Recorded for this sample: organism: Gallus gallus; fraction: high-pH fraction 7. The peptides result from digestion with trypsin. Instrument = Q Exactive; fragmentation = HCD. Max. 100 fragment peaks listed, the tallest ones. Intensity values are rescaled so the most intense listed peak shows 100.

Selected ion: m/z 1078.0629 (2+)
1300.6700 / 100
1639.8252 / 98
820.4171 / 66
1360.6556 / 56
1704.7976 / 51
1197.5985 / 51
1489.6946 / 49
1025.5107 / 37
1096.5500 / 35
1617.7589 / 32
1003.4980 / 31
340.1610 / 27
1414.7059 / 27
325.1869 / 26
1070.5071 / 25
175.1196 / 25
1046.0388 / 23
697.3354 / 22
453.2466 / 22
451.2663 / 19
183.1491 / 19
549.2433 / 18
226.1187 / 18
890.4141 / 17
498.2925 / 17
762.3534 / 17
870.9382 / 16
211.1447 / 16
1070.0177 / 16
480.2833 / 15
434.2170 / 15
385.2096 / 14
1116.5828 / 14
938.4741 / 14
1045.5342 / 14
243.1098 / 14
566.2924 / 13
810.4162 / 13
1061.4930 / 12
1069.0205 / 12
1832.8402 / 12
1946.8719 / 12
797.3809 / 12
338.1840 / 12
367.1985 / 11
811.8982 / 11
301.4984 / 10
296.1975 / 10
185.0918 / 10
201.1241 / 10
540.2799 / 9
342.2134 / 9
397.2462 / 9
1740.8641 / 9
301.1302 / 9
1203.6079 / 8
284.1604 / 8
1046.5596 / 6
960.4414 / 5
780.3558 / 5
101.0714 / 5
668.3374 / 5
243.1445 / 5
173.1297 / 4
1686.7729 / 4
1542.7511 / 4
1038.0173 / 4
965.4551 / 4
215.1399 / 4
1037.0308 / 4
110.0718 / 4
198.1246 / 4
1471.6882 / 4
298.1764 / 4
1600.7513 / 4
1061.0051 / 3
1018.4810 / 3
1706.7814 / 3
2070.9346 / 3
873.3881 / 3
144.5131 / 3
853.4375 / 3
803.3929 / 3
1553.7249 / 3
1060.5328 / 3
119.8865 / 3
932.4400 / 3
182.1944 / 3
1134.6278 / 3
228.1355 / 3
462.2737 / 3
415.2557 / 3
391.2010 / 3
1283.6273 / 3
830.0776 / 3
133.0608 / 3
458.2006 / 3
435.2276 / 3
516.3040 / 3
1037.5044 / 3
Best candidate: LSLTTPQNPSLLQNVDMQR (0.99)
Mods: none
Elemental formula: C91H155N27O31S
Calculated monoisotopic mass: 2154.1103 Da
Bonds covered: 14 of 18
Source protein: Nuclear receptor coactivator 6 (NCOA6, A0A8V0ZRM6)
Species: Gallus gallus
Fragment assignments: Imm-Q at 101.0714, a2 at 173.1297, y1 at 175.1196, b2 at 201.1241, b3-H2O at 296.1975, int PSL at 298.1764, int PQN at 340.1610, b4-H2O at 397.2462, b4 at 415.2557, y3 at 434.2170, b5-H2O at 498.2925, b5 at 516.3040, y4 at 549.2433, y6 at 762.3534, y14-NH3++ at 811.8982, y14++ at 820.4171, y15++ at 870.9382, y7-NH3 at 873.3881, y7 at 890.4141, y8 at 1003.4980, y9 at 1116.5828, b11-H2O at 1134.6278, y10 at 1203.6079, y11-NH3 at 1283.6273, y11 at 1300.6700, y12 at 1414.7059, y13 at 1542.7511, y14 at 1639.8252, y15 at 1740.8641